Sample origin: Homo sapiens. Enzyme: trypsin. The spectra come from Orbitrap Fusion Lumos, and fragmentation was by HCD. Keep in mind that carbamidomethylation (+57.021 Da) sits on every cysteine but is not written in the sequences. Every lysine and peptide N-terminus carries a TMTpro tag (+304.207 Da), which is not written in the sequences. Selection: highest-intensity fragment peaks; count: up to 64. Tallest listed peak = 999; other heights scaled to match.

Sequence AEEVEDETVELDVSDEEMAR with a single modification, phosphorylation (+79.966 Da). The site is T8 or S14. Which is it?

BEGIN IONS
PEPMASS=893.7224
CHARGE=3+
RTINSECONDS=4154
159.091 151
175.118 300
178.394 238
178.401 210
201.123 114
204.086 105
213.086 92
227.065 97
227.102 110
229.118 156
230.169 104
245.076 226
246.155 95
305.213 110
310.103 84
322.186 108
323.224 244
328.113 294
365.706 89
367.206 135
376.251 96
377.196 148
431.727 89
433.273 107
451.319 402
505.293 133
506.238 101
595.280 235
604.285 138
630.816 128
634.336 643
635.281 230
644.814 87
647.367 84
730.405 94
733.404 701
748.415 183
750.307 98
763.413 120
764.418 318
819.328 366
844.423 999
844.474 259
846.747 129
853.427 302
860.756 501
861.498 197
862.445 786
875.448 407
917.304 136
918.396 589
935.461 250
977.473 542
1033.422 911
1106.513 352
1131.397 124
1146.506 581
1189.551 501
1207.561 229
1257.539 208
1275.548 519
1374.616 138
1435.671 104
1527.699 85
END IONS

The modification is located at S14, i.e. AEEVEDETVELDVS(+79.97)DEEMAR. The observation of y7 at 917.304, y9 at 1131.397 and b8 at 1207.561 is consistent with S14 and inconsistent with T8.

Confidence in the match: 99%
Ions assigned: 1033.422 [y9-H3PO4], 862.445 [b5], 733.404 [b4], 634.336 [b3], 918.396 [y8-H3PO4], 1146.506 [y10-H3PO4], 977.473 [b6], 1275.548 [y11-H3PO4], 1189.551 [b8-H2O], 819.328 [y7-H3PO4], 1106.513 [b7], 175.118 [y1], 635.281 [y5], 1207.561 [b8], 245.076 [int. ED], 229.118 [int. EV], 377.196 [y3], 1374.616 [y12-H3PO4], 917.304 [y7], 505.293 [b2], 1131.397 [y9], 201.123 [int. TV], 305.213 [tag ion], 1435.671 [b10], 506.238 [y4], 750.307 [y6], 227.065 [int. ED-H2O], 376.251 [b1], 246.155 [y2]